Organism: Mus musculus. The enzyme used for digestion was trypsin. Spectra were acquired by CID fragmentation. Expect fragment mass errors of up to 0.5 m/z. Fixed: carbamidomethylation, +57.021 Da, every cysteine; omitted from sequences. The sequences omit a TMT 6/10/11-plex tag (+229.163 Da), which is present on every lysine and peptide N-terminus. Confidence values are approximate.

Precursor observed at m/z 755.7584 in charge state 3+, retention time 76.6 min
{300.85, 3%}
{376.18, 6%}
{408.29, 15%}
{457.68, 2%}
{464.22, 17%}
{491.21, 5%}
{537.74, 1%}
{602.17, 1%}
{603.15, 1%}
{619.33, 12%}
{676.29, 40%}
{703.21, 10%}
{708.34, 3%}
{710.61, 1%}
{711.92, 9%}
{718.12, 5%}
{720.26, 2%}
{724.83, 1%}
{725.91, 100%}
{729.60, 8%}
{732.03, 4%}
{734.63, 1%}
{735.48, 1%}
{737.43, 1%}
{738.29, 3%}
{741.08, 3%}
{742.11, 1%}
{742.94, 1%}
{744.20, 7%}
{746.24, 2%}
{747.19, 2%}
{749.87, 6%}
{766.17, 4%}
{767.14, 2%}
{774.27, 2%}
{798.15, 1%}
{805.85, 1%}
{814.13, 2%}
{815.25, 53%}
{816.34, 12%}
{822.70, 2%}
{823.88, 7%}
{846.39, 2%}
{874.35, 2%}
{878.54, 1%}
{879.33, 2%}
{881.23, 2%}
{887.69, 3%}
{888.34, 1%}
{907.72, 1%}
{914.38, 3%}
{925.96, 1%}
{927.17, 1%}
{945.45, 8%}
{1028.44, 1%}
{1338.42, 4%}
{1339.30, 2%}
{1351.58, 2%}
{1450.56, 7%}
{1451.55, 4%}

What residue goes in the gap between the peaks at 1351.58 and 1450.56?
Measured gap 98.98 versus residue mass 99.07: a match to valine (V).

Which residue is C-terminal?
Lysine (K).

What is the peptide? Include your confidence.
1. VRDVLDFYNVPVQDK	99%

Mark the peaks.
376.18 [y1], 491.21 [y2], 815.25 [y5], 408.29 [y5 2+], 914.38 [y6], 457.68 [y6 2+], 1338.42 [y9], 464.22 [b6 2+], 1351.58 [b9], 676.29 [b9 2+], 1450.56 [b10], 725.91 [b10 2+], 774.27 [b11 2+], 823.88 [b12 2+], 887.69 [b13 2+], 945.45 [b14 2+], 619.33 [b8 2+ or y3], 749.87 [precursor-H2O 3+], 816.34 [y5 iso1], 1339.30 [y9 iso1], 1451.55 [b10 iso1]

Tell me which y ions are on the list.
y1, y2, y5, y6 and y9.